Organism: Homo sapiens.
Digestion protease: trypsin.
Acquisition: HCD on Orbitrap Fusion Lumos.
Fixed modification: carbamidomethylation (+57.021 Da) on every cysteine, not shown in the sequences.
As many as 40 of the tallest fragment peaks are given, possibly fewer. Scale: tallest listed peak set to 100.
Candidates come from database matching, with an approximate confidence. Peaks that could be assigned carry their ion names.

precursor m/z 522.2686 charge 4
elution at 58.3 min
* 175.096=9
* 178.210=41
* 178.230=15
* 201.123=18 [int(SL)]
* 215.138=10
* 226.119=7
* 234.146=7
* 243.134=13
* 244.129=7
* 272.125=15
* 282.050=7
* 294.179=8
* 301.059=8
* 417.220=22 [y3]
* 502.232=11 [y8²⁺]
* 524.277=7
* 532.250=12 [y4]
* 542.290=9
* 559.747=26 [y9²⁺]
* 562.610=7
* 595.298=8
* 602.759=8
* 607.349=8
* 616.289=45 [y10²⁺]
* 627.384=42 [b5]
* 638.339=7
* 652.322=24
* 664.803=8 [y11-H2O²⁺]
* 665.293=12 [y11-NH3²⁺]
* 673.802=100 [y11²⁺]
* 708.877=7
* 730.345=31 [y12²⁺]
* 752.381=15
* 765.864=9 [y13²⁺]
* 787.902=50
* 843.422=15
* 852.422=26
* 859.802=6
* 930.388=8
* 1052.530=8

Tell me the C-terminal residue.
Arginine, written R.

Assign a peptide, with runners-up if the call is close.
LK[GG]SLALDIDRDAEDQNR (prob. 0.99)

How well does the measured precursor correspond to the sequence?
Computed m/z 522.2685, giving +0.1 ppm error.